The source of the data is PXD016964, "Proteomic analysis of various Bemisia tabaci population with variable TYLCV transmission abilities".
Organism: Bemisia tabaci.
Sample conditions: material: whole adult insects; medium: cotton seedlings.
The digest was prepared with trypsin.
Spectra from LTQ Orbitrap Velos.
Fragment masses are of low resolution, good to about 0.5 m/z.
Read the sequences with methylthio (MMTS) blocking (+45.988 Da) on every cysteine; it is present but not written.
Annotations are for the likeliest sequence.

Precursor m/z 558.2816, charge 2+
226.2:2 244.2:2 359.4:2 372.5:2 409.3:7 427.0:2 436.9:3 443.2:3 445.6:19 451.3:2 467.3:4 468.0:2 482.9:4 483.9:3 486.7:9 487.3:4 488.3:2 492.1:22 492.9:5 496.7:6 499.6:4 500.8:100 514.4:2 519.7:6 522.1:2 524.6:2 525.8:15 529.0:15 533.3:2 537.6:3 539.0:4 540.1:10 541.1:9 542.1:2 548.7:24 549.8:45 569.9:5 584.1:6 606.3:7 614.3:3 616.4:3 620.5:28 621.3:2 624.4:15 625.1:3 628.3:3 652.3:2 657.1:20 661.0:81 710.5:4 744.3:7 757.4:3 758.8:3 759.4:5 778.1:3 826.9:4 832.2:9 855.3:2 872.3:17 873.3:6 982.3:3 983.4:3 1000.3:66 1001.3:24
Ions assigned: 244.2 y2, 500.8 b8^2, 616.4 b5, 628.3 y5, 744.3 b6, 757.4 y6, 855.3 b7-17, 872.3 b7, 873.3 b7+i, 982.3 b8-18, 1000.3 b8, 1001.3 b8+i
Shortlist: {"MVQEQQKQP": 0.99}
Calculated monoisotopic mass: 1114.5441 Da
Precursor error: +4.1 ppm
Share of listed intensity explained: 34%
Organism: Bemisia tabaci
Neutral mass: 1114.549 Da